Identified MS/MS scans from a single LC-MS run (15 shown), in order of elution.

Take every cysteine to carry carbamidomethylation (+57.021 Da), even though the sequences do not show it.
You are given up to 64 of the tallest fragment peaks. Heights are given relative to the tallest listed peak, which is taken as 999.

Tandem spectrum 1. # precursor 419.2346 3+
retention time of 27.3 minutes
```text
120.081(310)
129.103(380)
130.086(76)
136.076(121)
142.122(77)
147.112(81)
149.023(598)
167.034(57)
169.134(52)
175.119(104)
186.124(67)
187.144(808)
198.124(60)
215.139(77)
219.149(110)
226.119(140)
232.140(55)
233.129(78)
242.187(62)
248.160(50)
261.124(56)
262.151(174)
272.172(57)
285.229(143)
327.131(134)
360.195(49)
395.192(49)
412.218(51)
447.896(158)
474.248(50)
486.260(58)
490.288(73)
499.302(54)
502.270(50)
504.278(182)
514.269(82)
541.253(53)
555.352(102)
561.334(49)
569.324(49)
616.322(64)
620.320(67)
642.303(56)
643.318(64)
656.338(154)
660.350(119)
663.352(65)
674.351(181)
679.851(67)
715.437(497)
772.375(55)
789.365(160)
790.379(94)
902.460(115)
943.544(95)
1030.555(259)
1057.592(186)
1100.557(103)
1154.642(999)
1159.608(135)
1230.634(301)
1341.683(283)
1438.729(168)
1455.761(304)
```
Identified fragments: 147.112 [y1 +K], 248.160 [y2 +T], 490.288 [y4 +EL], 715.437 [y6 +PK], 943.544 [y8 +DI], 1057.592 [y9 +N], 1154.642 [y10 +P], 541.253 [b5], 129.103 [y1-H2O], 130.086 [y1-NH3], 327.131 [int(PND)]
Ranking:
* TPNDIPKELTK (confidence 99%)
Modified residues: none
Precursor error: +0.0 ppm
Intensity explained: 27%
Cleavages seen: 7 of 10
Observed mass: 1254.682 Da

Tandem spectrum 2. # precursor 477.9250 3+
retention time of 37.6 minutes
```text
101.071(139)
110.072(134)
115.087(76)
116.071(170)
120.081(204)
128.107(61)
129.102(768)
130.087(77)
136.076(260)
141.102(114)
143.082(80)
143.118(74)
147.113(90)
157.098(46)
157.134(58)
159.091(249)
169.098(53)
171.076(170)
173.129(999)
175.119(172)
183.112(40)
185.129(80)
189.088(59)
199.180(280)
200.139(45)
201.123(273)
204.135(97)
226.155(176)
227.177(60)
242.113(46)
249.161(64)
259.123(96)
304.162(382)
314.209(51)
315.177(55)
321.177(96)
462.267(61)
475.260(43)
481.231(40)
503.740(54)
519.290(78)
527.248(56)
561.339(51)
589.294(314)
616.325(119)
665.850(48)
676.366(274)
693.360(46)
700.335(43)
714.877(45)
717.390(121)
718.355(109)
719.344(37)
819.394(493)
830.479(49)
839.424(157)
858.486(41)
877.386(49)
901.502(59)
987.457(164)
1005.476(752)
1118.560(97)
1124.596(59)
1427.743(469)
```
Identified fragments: 147.113 [y1 +K], 204.135 [y2 +G], 475.260 [y4 +RD], 718.355 [y6 +QD], 819.394 [y7 +T], 1005.476 [y8 +W], 1118.560 [y9 +I], 616.325 [y10²⁺ +L], 201.123 [b2 +TV], 314.209 [b3 +L], 129.102 [y1-H2O], 130.087 [y1-NH3], 700.335 [y6-H2O], 987.457 [y8-H2O], 183.112 [b2-H2O], 173.129 [a2], 101.071 [Imm-Q], 159.091 [Imm-W]
Ranking:
* TVLIWTQDRDGK (confidence 99%)
Modified residues: none
Precursor error: +1.0 ppm
Intensity explained: 47%
Cleavages seen: 8 of 11
Observed mass: 1430.753 Da
Apparently also in the isolation window: STAPKPSLNDAIKGIDER/4 at m/z 478.76, with 175.119 [y1], 189.088 [b2], 304.162 [y2], 589.294 [y5], 717.390 [y6], 830.479 [y7], 1427.743 [y13]

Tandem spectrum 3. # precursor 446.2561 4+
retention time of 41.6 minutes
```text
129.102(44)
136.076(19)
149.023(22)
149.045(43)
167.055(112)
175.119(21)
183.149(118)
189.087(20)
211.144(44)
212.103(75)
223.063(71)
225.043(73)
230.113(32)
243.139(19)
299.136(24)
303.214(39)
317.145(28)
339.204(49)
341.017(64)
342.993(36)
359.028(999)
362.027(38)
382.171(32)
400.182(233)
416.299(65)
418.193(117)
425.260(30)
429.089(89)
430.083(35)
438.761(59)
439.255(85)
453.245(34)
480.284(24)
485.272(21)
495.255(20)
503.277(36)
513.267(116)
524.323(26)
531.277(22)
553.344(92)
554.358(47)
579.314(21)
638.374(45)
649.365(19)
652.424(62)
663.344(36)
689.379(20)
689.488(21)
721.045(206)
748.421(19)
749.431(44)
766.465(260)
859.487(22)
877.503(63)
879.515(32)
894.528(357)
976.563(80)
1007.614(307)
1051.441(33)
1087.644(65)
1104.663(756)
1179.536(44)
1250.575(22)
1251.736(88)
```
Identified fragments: 303.214 [y2 +RK], 416.299 [y3 +I], 652.424 [y5 +VH], 766.465 [y6 +N], 894.528 [y7 +Q], 1007.614 [y8 +L], 1104.663 [y9 +P], 1251.736 [y10 +F], 189.087 [b2 +ST], 317.145 [b3 +Q], 418.193 [b4 +T], 531.277 [b5 +I], 129.102 [y1-H2O], 877.503 [y7-NH3], 439.255 [y7-NH3²⁺], 1087.644 [y9-NH3], 299.136 [b3-H2O], 400.182 [b4-H2O], 513.267 [b5-H2O], 183.149 [int(PL-CO)], 211.144 [int(PL)], 212.103 [int(TQ-H2O)], 230.113 [int(TQ)], 339.204 [int(PLQ)], 453.245 [int(PLQN)]
Ranking:
* STQTIFPLQNVHIRK (confidence 99%)
Modified residues: none
Precursor error: +0.3 ppm
Intensity explained: 54%
Cleavages seen: 11 of 14
Observed mass: 1780.995 Da

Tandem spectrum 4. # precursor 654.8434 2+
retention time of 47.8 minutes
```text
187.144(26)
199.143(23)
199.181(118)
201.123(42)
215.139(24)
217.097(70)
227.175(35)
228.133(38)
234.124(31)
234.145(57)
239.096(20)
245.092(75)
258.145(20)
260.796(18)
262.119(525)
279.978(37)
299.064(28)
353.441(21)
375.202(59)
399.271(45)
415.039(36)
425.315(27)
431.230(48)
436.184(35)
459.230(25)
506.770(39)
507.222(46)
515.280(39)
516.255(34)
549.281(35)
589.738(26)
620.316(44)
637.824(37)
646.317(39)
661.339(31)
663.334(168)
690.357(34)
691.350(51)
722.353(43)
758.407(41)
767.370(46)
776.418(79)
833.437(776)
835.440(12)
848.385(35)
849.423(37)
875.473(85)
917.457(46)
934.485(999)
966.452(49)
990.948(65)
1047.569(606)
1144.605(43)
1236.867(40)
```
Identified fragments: 234.145 [y2 +SK], 663.334 [y6], 776.418 [y7 +L], 833.437 [y8 +G], 934.485 [y9 +T], 1047.569 [y10 +L], 262.119 [b2 +FN], 375.202 [b3 +L], 758.407 [y7-H2O], 917.457 [y9-NH3], 515.280 [y10-H2O²⁺], 245.092 [b2-NH3], 234.124 [a2], 187.144 [int(LT-CO)], 215.139 [int(LT)], 228.133 [int(NL)]
Ranking:
* FNLTGLNSEVSK (confidence 99%)
Modified residues: none
Precursor error: +0.1 ppm
Intensity explained: 70%
Cleavages seen: 6 of 11
Observed mass: 1307.672 Da

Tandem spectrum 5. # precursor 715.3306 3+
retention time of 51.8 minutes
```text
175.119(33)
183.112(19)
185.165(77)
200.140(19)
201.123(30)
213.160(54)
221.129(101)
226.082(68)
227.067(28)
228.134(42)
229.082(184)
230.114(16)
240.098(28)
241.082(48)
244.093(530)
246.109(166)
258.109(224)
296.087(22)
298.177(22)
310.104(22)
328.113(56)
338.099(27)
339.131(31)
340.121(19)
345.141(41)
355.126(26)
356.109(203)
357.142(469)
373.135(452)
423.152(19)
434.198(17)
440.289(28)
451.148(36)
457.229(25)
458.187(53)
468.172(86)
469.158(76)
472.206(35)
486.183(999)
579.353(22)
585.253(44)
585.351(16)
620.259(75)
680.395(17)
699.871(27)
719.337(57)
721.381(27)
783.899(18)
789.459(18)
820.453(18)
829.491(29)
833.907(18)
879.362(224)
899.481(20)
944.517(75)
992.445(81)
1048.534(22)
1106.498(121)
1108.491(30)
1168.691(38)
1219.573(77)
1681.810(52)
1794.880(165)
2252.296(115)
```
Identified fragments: 579.353 [y5], 829.491 [y7 +LH], 944.517 [y8 +D], 699.871 [y12²⁺], 244.093 [b2 +EN], 226.082 [b2-H2O], 227.067 [b2-NH3], 340.121 [b3-H2O]
Ranking:
* ENNEDSGPDEIDLHGLYVK (confidence 85%)
* anything else (confidence 15%)
Modified residues: none
Precursor error: -0.3 ppm
Intensity explained: 14%
Cleavages seen: 5 of 18
Observed mass: 2142.970 Da

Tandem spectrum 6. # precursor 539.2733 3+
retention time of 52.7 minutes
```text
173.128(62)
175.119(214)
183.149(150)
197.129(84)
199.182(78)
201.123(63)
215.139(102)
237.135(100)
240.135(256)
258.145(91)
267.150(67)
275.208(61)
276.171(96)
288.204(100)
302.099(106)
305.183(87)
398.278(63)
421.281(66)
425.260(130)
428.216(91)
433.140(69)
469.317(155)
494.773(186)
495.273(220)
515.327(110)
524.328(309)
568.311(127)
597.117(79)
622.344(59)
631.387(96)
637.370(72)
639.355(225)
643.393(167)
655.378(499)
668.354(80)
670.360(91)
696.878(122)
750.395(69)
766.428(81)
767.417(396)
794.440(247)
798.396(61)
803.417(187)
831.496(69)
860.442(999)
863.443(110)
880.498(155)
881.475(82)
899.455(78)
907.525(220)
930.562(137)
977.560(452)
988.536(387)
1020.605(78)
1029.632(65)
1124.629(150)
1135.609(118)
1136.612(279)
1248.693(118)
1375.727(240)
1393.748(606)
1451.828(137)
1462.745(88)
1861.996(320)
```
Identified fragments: 275.208 [y2 +KK], 794.440 [y6], 907.525 [y7 +I], 1020.605 [y8 +I]
Ranking:
* YDDAMIIYNIEKK (confidence 90%)
Modified residues: none
Precursor error: +1.1 ppm
Intensity explained: 6%
Cleavages seen: 4 of 12
Observed mass: 1614.798 Da

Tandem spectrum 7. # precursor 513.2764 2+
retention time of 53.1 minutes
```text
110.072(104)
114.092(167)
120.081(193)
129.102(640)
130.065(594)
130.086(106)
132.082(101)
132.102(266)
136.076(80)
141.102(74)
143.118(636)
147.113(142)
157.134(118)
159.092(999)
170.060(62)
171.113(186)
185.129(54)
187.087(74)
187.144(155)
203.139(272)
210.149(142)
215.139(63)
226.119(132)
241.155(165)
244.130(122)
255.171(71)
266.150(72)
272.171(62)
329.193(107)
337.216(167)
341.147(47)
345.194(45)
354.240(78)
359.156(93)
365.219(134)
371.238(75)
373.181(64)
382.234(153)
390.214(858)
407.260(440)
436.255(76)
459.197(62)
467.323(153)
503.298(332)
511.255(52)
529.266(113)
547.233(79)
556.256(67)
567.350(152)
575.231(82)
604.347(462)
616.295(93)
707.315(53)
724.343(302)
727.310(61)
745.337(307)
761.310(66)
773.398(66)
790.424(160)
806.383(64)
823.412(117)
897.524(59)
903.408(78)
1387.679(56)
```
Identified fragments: 132.102 [y1 +L], 203.139 [y2 +A], 567.350 [y6], 185.129 [b2 +AL], 556.256 [b5 +NCP], 724.343 [b7 +PA], 823.412 [b8 +V], 114.092 [y1-H2O], 707.315 [b7-NH3], 806.383 [b8-NH3], 157.134 [a2]
Ranking:
* ALNCPPAVAL (confidence 90%)
Modified residues: only the fixed ones
Precursor error: +0.7 ppm
Intensity explained: 15%
Cleavages seen: 6 of 9
Observed mass: 1024.538 Da
Apparently also in the isolation window: GLDKDSEWTIWGK/3 at m/z 512.26, with 147.113 [y1], 171.113 [b2], 390.214 [y3], 503.298 [y4], 529.266 [b5], 604.347 [y5], 616.295 [b6], 745.337 [b7], 790.424 [y6]

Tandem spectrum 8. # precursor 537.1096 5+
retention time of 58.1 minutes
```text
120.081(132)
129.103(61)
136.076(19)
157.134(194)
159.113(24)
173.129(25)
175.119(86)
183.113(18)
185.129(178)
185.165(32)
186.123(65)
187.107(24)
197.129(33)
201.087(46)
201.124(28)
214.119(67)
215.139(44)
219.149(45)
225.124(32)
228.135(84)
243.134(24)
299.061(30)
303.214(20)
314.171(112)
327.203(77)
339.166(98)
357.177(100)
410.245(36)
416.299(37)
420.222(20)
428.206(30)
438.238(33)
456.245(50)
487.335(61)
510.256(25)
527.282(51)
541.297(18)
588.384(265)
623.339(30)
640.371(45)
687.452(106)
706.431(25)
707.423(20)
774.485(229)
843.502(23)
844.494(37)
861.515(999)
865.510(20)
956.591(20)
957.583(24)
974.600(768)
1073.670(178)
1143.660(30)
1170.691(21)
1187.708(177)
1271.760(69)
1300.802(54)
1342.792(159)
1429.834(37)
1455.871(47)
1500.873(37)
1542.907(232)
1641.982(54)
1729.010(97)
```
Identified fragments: 175.119 [y1 +R], 420.222 [y4 +SAS], 1143.660 [y10], 1271.760 [y11 +K], 1342.792 [y12 +A], 1455.871 [y13 +I], 1542.907 [y14 +S], 1641.982 [y15 +V], 1729.010 [y16 +S], 219.149 [a2], 120.081 [Imm-F]
Ranking:
* FVGHKGDVLSVSIAKNLRQIVSASR (confidence 90%)
Modified residues: none
Precursor error: -0.8 ppm
Intensity explained: 17%
Cleavages seen: 9 of 24
Observed mass: 2680.512 Da

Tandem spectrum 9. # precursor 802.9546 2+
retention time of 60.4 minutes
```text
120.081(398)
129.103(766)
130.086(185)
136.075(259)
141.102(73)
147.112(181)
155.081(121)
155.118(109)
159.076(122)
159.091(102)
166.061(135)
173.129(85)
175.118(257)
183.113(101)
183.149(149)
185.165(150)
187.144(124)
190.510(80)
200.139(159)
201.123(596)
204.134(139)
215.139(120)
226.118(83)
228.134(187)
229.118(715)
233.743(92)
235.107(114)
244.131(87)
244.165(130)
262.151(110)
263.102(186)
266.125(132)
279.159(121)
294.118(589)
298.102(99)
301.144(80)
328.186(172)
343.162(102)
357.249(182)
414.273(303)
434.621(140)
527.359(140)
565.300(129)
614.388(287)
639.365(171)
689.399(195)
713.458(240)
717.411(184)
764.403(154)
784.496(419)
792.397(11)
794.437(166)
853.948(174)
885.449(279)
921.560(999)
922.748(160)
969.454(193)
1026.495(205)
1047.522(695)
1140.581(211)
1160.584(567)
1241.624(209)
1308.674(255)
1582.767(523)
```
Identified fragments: 147.112 [y1 +K], 357.249 [y3 +PL], 414.273 [y4 +G], 527.359 [y5 +I], 614.388 [y6 +S], 713.458 [y7 +V], 784.496 [y8 +A], 921.560 [y9 +H], 639.365 [y12²⁺ +ENI], 229.118 [b2 +DL], 328.186 [b3 +V], 129.103 [y1-H2O], 130.086 [y1-NH3], 201.123 [a2], 794.437 [precursor-NH3²⁺], 343.162 [int(VEN)]
Ranking:
* DLVENIHAVSIGPLK (confidence 99%)
Modified residues: none
Precursor error: +0.8 ppm
Intensity explained: 39%
Cleavages seen: 10 of 14
Observed mass: 1603.895 Da

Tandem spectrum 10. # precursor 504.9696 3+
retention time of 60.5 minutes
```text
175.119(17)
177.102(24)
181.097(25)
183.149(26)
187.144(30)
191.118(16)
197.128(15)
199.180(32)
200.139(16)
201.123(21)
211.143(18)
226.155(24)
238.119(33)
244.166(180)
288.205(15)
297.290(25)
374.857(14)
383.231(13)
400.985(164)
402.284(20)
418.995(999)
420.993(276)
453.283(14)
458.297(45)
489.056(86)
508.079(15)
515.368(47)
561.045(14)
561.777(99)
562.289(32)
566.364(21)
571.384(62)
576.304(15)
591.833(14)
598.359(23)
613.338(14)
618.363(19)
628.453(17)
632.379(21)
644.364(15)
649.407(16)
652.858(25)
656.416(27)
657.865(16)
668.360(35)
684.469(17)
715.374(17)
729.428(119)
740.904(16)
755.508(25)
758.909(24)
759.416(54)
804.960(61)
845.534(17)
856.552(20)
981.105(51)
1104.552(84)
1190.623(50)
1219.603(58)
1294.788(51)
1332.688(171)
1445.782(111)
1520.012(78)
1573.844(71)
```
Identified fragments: 244.166 [y2 +PK], 632.379 [y6], 729.428 [y7 +P], 1294.788 [y12], 226.155 [y2-H2O], 191.118 [a2]
Ranking:
* AFPLNKIPAFIGPK (confidence 90%)
Modified residues: none
Precursor error: +0.4 ppm
Intensity explained: 11%
Cleavages seen: 4 of 13
Observed mass: 1511.887 Da

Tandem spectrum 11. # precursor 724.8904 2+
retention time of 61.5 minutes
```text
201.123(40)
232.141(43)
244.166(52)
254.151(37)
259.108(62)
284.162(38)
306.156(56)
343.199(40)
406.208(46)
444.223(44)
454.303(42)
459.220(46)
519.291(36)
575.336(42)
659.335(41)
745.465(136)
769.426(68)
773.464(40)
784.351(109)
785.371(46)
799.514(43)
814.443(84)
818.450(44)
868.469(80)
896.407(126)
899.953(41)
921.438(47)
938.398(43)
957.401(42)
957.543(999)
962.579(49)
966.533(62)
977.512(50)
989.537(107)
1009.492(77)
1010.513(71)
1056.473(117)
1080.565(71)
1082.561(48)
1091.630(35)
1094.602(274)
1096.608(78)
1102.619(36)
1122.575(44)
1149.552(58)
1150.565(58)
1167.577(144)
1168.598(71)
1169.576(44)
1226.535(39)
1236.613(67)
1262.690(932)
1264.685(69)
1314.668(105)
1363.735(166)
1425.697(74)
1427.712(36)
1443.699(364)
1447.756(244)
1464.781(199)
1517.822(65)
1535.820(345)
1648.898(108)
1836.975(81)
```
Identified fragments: 896.407 [y7], 1009.492 [y8 +I], 1122.575 [y9 +L], 1236.613 [y10 +N]
Ranking:
* VLNLINDSEYLR (confidence 90%)
Modified residues: none
Precursor error: -0.6 ppm
Intensity explained: 4%
Cleavages seen: 4 of 11
Observed mass: 1447.766 Da

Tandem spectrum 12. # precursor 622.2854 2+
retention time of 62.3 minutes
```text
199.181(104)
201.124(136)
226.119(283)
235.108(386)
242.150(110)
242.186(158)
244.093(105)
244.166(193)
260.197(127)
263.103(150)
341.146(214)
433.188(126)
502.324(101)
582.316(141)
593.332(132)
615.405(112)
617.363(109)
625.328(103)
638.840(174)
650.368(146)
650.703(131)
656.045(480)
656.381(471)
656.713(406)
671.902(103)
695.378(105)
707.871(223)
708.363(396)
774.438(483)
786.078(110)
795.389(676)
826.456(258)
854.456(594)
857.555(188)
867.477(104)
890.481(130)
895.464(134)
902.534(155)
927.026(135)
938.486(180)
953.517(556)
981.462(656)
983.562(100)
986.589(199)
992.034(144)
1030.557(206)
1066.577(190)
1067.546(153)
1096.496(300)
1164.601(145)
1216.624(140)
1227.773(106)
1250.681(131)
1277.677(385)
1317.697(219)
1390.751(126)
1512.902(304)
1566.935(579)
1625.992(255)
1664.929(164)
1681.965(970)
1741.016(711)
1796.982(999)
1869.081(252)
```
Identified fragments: 593.332 [y5], 708.363 [y6 +D], 795.389 [y7 +S], 981.462 [y8 +W], 1096.496 [y9 +D], 263.103 [b2 +FD], 201.124 [y2-NH3], 235.108 [a2]
Ranking:
* FDWSDEFVAK (confidence 99%)
Modified residues: none
Precursor error: +0.4 ppm
Intensity explained: 17%
Cleavages seen: 5 of 9
Observed mass: 1242.556 Da

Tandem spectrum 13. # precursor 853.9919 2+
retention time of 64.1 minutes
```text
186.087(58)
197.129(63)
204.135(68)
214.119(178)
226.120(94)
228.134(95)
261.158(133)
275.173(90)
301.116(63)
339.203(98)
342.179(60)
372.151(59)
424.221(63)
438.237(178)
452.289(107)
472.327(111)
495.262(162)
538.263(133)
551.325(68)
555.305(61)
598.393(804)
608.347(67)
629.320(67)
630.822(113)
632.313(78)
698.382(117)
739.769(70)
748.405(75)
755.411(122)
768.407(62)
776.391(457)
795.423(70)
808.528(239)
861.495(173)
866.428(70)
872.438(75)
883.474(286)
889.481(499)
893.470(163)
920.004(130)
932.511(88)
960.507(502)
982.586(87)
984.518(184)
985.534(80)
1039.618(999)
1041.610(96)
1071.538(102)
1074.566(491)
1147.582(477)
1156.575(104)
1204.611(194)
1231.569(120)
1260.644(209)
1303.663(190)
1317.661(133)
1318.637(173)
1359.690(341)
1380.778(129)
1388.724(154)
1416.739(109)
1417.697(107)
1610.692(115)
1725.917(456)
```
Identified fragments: 598.393 [y5], 808.528 [y7 +PI], 982.586 [y9 +SS], 1039.618 [y10 +G], 1380.778 [y13 +NNL], 214.119 [b3 +AAA], 424.221 [b5-NH3], 538.263 [b6-NH3], 1317.661 [b14-NH3], 339.203 [int(IPQ)], 342.179 [int(LNN)], 452.289 [int(IPQL)]
Ranking:
* AAALNNLGSSPIPQLIK (confidence 90%)
Modified residues: none
Precursor error: -2.0 ppm
Intensity explained: 27%
Cleavages seen: 6 of 16
Observed mass: 1705.969 Da

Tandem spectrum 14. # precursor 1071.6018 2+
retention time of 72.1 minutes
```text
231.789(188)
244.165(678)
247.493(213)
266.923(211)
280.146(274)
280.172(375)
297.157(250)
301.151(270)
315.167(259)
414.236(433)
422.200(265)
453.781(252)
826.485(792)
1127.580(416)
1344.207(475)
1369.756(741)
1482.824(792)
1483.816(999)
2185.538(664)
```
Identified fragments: 244.165 [y2 +PK], 826.485 [y7], 1369.756 [y13], 1482.824 [y14 +I], 315.167 [b3 +LSN], 414.236 [b4 +V], 297.157 [b3-H2O], 301.151 [int(SNV)], 1483.816 [y14+i]
Ranking:
* LSNVFVIGTEAGKPWVSLPK (confidence 90%)
Modified residues: none
Precursor error: +0.3 ppm
Intensity explained: 61%
Cleavages seen: 6 of 19
Observed mass: 2141.189 Da

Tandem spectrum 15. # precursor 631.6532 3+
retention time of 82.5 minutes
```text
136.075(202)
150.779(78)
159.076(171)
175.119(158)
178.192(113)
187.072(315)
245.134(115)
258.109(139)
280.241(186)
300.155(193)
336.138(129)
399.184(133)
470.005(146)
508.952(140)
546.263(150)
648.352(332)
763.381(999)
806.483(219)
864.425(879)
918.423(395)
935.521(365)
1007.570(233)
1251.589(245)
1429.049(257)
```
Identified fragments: 175.119 [y1 +R], 648.352 [y5], 763.381 [y6 +D], 918.423 [b8], 136.075 [Imm-Y]
Ranking:
* KDYGPLEDLVDTMLQR (confidence 90%)
Modified residues: none
Precursor error: +1.5 ppm
Intensity explained: 33%
Cleavages seen: 4 of 15
Observed mass: 1891.938 Da

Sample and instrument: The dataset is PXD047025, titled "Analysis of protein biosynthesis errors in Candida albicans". The sample comes from Candida albicans. Experimental condition: strain: T0; genotype: wild type; material: cells; medium: YPD; time: exponential phase (OD 1.0-1.5). Proteolysis was carried out with trypsin. Tandem mass spectra were obtained on Q Exactive.